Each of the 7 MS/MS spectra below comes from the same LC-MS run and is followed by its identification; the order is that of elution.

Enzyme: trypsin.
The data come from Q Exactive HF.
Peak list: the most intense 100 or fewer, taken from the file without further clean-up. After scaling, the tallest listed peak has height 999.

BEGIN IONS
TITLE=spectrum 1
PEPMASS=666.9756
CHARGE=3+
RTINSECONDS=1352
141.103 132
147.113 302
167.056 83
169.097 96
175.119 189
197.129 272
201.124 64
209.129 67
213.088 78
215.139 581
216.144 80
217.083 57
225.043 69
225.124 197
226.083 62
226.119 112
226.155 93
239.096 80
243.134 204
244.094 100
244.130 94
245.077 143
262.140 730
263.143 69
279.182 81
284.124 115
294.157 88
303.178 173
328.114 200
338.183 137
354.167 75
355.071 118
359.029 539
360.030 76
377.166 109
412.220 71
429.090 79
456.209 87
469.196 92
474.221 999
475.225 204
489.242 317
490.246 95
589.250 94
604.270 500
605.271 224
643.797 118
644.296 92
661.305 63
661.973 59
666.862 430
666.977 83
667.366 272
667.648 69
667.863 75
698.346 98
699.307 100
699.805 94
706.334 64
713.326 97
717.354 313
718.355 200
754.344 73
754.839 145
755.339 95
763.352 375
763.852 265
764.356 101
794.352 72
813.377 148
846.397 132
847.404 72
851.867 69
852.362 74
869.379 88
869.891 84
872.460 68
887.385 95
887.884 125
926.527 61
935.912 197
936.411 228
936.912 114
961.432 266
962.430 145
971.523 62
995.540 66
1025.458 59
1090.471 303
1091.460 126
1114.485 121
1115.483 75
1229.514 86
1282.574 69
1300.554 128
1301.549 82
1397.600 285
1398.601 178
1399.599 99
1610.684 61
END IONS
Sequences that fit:
1) KPADWDDRPTIDDPDDK (almost certain)
Peak labels: 474.221 -> y4+, 262.140 -> y2+, 763.352 -> b13++, 147.113 -> y1+, 763.852 -> b13++ isotope, 936.411 -> y16++ isotope, 475.225 -> y4+ isotope, 328.114 -> internal DDP, 935.912 -> y16++, 754.839 -> b13-NH3++, 887.884 -> y15++ isotope, 643.797 -> y11++, 284.124 -> internal PAD, 936.912 -> y16++ 2nd isotope, 377.166 -> y3+, 764.356 -> b13++ 2nd isotope, 713.326 -> b6+, 887.385 -> y15++, 755.339 -> b13-NH3++ isotope, 244.130 -> y2-H2O+, 589.250 -> y5+, 226.155 -> b2+, 644.296 -> y11++ isotope, 456.209 -> y4-H2O+, 666.977 -> prec+++, 279.182 -> b3-H2O+, 852.362 -> y14++ isotope, 754.344 -> b13-H2O++, 794.352 -> y13++, 412.220 -> b4+, 263.143 -> y2+ isotope, 851.867 -> y14++, 209.129 -> b2-NH3+, 661.305 -> prec-NH3+++
Probable co-eluting peptide: ELENELDGEQR, charge 2, m/z 666.31; its peaks: 175.119 -> y1+, 243.134 -> b2+, 303.178 -> y2+, 489.242 -> y4+, 604.270 -> y5+, 717.354 -> y6+, 846.397 -> y7+

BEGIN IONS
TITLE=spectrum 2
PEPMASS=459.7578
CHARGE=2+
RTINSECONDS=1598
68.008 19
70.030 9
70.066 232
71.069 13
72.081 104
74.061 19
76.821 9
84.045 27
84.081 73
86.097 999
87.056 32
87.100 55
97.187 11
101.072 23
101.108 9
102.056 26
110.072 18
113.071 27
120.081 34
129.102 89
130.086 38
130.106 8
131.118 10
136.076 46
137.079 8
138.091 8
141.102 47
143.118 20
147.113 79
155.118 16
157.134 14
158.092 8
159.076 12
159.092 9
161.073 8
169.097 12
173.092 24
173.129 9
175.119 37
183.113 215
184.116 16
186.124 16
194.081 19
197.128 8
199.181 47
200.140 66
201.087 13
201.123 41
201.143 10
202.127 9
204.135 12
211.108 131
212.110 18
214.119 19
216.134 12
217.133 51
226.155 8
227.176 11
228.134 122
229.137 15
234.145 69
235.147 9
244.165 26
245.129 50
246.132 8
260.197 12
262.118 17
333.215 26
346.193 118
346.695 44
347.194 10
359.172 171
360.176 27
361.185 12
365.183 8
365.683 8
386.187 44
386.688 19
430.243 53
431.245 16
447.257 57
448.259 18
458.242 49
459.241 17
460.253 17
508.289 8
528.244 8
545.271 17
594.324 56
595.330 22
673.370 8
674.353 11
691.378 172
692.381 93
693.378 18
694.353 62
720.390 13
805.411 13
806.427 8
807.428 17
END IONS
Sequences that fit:
1) LNPFNVSK (almost certain)
Peak labels: 86.097 -> Imm-L/I, 70.066 -> Imm-P, 691.378 -> y6+, 359.172 -> internal NPF, 211.108 -> b2-NH3+, 228.134 -> b2+, 346.193 -> y6++, 72.081 -> Imm-V, 692.381 -> y6+ isotope, 129.102 -> y1-H2O+, 147.113 -> y1+, 84.081 -> Imm-K-NH3, 234.145 -> y2+, 200.140 -> a2+, 447.257 -> y4+, 594.324 -> y5+, 87.100 -> Imm-L/I isotope, 217.133 -> internal PF-CO, 245.129 -> internal PF, 458.242 -> internal PFNV, 346.695 -> y6++ isotope, 130.086 -> y1-NH3+, 120.081 -> Imm-F, 87.056 -> Imm-N, 360.176 -> internal NPF isotope, 333.215 -> y3+, 595.330 -> y5+ isotope, 214.119 -> internal NV, 212.110 -> b2-NH3+ isotope, 448.259 -> y4+ isotope, 693.378 -> y6+ 2nd isotope, 459.241 -> internal PFNV isotope, 545.271 -> internal PFNVS, 262.118 -> internal FN, 186.124 -> internal NV-CO, 229.137 -> b2+ isotope, 71.069 -> Imm-P isotope, 216.134 -> y2-H2O+, 361.185 -> internal FNV, 674.353 -> y6-NH3+, 201.143 -> a2+ isotope, 347.194 -> y6++ 2nd isotope, 101.108 -> Imm-K, 235.147 -> y2+ isotope, 246.132 -> internal PF isotope, 673.370 -> y6-H2O+, 130.106 -> y1-H2O+ isotope

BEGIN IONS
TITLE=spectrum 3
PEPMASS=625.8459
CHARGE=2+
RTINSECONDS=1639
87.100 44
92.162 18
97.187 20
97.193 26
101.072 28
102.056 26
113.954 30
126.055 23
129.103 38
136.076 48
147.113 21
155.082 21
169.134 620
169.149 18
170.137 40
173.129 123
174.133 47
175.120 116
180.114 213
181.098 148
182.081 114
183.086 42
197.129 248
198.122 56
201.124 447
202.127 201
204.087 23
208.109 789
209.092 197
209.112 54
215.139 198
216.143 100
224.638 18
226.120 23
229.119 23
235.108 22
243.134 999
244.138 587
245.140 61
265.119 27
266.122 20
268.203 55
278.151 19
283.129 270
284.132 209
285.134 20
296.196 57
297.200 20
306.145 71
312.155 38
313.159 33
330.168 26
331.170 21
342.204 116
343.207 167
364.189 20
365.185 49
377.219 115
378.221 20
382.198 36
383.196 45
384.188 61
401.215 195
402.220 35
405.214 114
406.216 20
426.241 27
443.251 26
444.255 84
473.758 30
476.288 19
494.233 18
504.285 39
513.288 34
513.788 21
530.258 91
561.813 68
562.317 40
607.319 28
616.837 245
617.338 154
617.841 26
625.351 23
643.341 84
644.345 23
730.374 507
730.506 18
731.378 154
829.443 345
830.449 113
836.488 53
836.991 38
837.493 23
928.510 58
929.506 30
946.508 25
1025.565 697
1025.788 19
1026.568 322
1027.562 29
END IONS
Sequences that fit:
1) QPPVVSIEPER (almost certain)
Peak labels: 243.134 -> internal IE, 208.109 -> b2-H2O+, 1025.565 -> y9+, 169.134 -> internal PV-CO, 730.374 -> y6+, 201.124 -> internal SI, 829.443 -> y7+, 1026.568 -> y9+ isotope, 197.129 -> internal PV, 616.837 -> prec-H2O++, 215.139 -> internal IE-CO, 209.092 -> b2-NH3+, 401.215 -> y3+, 731.378 -> y6+ isotope, 617.338 -> prec-H2O++ isotope, 173.129 -> internal SI-CO, 175.120 -> y1+, 405.214 -> b4-NH3+, 830.449 -> y7+ isotope, 530.258 -> y4+, 643.341 -> y5+, 306.145 -> b3-NH3+, 561.813 -> y10++, 384.188 -> y3-NH3+, 928.510 -> y8+, 296.196 -> internal PVV, 198.122 -> a2+, 209.112 -> b2-H2O+ isotope, 562.317 -> y10++ isotope, 170.137 -> internal PV-CO isotope, 504.285 -> b5-NH3+, 312.155 -> internal SIE-H2O, 402.220 -> y3+ isotope, 513.288 -> y9++, 929.506 -> y8+ isotope, 1027.562 -> y9+ 2nd isotope, 101.072 -> a1+, 102.056 -> Imm-E, 330.168 -> internal SIE, 617.841 -> prec-H2O++ 2nd isotope, 226.120 -> b2+, 644.345 -> y5+ isotope, 513.788 -> y9++ isotope, 406.216 -> b4-NH3+ isotope, 297.200 -> internal PVV isotope

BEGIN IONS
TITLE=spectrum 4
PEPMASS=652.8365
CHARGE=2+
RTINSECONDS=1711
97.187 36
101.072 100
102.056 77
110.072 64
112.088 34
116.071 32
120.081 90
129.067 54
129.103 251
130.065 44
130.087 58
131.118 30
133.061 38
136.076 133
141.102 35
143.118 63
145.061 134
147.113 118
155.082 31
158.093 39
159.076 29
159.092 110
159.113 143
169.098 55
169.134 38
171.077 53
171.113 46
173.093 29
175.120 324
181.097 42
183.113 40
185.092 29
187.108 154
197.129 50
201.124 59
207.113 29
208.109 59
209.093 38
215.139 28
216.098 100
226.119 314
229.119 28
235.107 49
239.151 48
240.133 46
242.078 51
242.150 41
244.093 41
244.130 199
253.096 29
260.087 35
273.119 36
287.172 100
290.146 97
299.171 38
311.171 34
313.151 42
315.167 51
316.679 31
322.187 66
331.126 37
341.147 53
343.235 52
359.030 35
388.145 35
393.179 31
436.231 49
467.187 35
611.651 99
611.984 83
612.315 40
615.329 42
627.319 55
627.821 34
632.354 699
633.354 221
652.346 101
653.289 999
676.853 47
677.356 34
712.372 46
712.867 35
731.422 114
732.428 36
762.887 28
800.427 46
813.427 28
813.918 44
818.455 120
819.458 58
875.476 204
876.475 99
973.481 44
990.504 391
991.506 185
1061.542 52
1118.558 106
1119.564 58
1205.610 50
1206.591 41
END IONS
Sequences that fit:
1) VSGADGSVPVNFR (almost certain)
Peak labels: 632.354 -> y5+, 990.504 -> y9+, 175.120 -> y1+, 226.119 -> b3-H2O+, 633.354 -> y5+ isotope, 875.476 -> y8+, 244.130 -> b3+, 991.506 -> y9+ isotope, 187.108 -> b2+, 159.113 -> a2+, 145.061 -> internal SG, 818.455 -> y7+, 731.422 -> y6+, 1118.558 -> y11+, 101.072 -> internal GA-CO, 287.172 -> a4+, 216.098 -> internal SGA, 876.475 -> y8+ isotope, 120.081 -> Imm-F, 322.187 -> y2+, 819.458 -> y7+ isotope, 1119.564 -> y11+ isotope, 169.098 -> b2-H2O+, 129.067 -> internal GA, 1061.542 -> y10+, 315.167 -> b4+, 242.078 -> internal DGS-H2O, 197.129 -> internal VP, 436.231 -> y3+, 973.481 -> y9-NH3+, 615.329 -> y5-NH3+, 244.093 -> internal GAD, 158.093 -> y1-NH3+, 169.134 -> internal VP-CO, 331.126 -> internal SGAD, 732.428 -> y6+ isotope, 260.087 -> internal DGS, 112.088 -> Imm-R-NH3, 311.171 -> internal PVN

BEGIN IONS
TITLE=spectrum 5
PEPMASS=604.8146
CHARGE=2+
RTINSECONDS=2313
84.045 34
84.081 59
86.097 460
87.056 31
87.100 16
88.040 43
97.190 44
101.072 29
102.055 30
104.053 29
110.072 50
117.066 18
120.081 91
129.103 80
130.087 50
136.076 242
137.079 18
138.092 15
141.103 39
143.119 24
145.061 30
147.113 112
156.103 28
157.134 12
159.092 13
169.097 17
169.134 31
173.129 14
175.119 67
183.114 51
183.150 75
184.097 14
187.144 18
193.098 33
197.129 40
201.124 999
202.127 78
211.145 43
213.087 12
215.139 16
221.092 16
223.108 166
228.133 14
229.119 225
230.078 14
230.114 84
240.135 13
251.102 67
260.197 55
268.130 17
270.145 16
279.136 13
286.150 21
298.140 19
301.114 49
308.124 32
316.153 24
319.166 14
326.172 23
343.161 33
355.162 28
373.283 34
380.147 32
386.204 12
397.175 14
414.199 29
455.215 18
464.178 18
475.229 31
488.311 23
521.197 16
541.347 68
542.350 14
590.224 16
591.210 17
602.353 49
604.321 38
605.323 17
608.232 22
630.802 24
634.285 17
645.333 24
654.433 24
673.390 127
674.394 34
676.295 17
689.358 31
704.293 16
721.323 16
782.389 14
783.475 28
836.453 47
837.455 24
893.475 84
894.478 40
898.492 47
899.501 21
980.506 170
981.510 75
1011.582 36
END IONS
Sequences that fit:
1) DLSGYANDLIK (almost certain)
Peak labels: 201.124 -> a2+, 86.097 -> Imm-L/I, 136.076 -> Imm-Y, 229.119 -> b2+, 980.506 -> y9+, 673.390 -> y6+, 147.113 -> y1+, 893.475 -> y8+, 129.103 -> y1-H2O+, 202.127 -> a2+ isotope, 981.510 -> y9+ isotope, 84.081 -> Imm-K-NH3, 260.197 -> y2+, 130.087 -> y1-NH3+, 602.353 -> y5+, 301.114 -> internal AND, 836.453 -> y7+, 88.040 -> a1+, 894.478 -> y8+ isotope, 674.394 -> y6+ isotope, 373.283 -> y3+, 343.161 -> internal NDL, 193.098 -> internal GY-CO, 308.124 -> internal SGY, 87.056 -> Imm-N, 145.061 -> internal SG, 414.199 -> internal ANDL, 355.162 -> b4-H2O+, 316.153 -> b3+, 837.455 -> y7+ isotope, 488.311 -> y4+, 298.140 -> b3-H2O+, 137.079 -> Imm-Y isotope, 117.066 -> internal SG-CO, 464.178 -> internal YAND, 87.100 -> Imm-L/I isotope, 721.323 -> b7+, 704.293 -> b7-NH3+, 221.092 -> internal GY, 230.078 -> internal ND

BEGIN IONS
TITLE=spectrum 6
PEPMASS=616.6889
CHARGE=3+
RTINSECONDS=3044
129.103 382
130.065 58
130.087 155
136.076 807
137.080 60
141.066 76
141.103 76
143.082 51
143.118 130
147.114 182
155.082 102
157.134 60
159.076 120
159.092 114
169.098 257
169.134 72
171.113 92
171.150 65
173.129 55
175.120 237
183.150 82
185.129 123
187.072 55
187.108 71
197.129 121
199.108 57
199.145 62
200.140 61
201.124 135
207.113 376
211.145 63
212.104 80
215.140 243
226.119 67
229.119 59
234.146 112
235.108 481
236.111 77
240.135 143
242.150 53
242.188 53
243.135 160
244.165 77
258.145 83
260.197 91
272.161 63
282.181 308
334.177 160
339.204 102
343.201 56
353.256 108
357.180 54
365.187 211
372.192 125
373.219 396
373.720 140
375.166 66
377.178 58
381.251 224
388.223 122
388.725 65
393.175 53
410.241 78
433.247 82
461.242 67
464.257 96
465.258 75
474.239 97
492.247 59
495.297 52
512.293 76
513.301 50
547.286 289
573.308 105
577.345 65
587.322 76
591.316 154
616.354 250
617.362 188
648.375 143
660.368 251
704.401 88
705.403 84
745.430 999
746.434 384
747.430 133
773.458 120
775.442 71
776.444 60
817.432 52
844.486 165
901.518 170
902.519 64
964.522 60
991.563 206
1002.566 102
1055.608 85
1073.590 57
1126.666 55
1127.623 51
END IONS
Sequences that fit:
1) YAVVSAIAATGVPALVMSK (almost certain)
Peak labels: 745.430 -> y7+, 136.076 -> Imm-Y, 235.108 -> b2+, 373.219 -> y7++, 746.434 -> y7+ isotope, 129.103 -> y1-H2O+, 207.113 -> a2+, 282.181 -> internal PAL, 169.098 -> internal PA, 381.251 -> internal VPAL, 365.187 -> y3+, 147.114 -> y1+, 901.518 -> y9+, 334.177 -> b3+, 130.087 -> y1-NH3+, 591.316 -> b6+, 648.375 -> y6+, 240.135 -> internal VSA-H2O, 373.720 -> y7++ isotope, 143.118 -> internal AV-CO, 185.129 -> internal AI, 197.129 -> internal VP, 159.076 -> internal SA, 234.146 -> y2+, 573.308 -> b6-H2O+, 1002.566 -> y10+, 464.257 -> y4+, 171.113 -> internal AV, 704.401 -> b7+, 1055.608 -> y11-H2O+, 258.145 -> internal VSA, 433.247 -> b4+, 236.111 -> b2+ isotope, 141.103 -> internal PA-CO, 141.066 -> internal SA-H2O, 512.293 -> internal PALVM, 169.134 -> internal VP-CO, 187.108 -> internal VS, 775.442 -> b8+, 577.345 -> y5+, 171.150 -> internal VV-CO, 902.519 -> y9+ isotope, 272.161 -> internal SAI, 199.145 -> internal VV, 157.134 -> internal AI-CO, 137.080 -> Imm-Y isotope, 776.444 -> b8+ isotope, 343.201 -> internal SAIA, 1127.623 -> y12-NH3+, 143.082 -> internal AA, 513.301 -> internal PALVM isotope

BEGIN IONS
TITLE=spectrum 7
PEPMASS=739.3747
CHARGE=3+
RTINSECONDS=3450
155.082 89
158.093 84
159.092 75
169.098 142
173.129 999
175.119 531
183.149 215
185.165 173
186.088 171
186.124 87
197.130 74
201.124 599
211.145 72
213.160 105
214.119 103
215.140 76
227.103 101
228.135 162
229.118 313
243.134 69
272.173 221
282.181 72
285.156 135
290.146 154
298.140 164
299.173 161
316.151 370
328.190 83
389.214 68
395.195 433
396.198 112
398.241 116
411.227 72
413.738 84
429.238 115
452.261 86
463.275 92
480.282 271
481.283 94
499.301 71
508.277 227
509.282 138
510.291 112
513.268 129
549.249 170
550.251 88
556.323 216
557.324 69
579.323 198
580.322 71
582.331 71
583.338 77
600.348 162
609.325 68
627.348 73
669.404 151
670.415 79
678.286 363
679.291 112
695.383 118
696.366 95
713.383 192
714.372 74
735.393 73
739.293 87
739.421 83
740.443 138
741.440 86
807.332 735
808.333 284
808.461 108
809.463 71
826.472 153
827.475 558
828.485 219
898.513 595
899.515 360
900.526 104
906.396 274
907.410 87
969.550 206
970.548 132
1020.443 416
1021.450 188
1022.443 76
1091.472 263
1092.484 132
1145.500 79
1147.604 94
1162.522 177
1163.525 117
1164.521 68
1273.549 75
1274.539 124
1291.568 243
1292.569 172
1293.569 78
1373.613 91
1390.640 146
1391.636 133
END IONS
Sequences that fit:
1) TVDLVNALVEAANVEEC(+57.02)VDR (almost certain)
Peak labels: 173.129 -> a2+, 807.332 -> y6+, 201.124 -> b2+, 175.119 -> y1+, 1020.443 -> y8+, 316.151 -> b3+, 678.286 -> y5+, 229.118 -> internal DL, 808.333 -> y6+ isotope, 906.396 -> y7+, 1091.472 -> y9+, 1291.568 -> y11+, 713.383 -> b7+, 1021.450 -> y8+ isotope, 1162.522 -> y10+, 185.165 -> internal LV-CO, 1292.569 -> y11+ isotope, 186.088 -> internal NA, 549.249 -> y4+, 298.140 -> b3-H2O+, 299.173 -> internal NAL, 290.146 -> y2+, 826.472 -> b8+, 1390.640 -> y12+, 285.156 -> internal VNA, 1391.636 -> y12+ isotope, 1092.484 -> y9+ isotope, 1274.539 -> y11-NH3+, 695.383 -> b7-H2O+, 1163.525 -> y10+ isotope, 398.241 -> internal LVNA, 429.238 -> b4+, 679.291 -> y5+ isotope, 808.461 -> b8-H2O+, 213.160 -> internal LV, 214.119 -> internal VN, 696.366 -> b7-NH3+, 1373.613 -> y12-NH3+, 550.251 -> y4+ isotope, 186.124 -> internal VN-CO, 158.093 -> y1-NH3+, 328.190 -> internal VDL, 1145.500 -> y10-NH3+, 1293.569 -> y11+ 2nd isotope, 1273.549 -> y11-H2O+, 411.227 -> b4-H2O+, 809.463 -> b8-H2O+ isotope, 1164.521 -> y10+ 2nd isotope, 389.214 -> y3+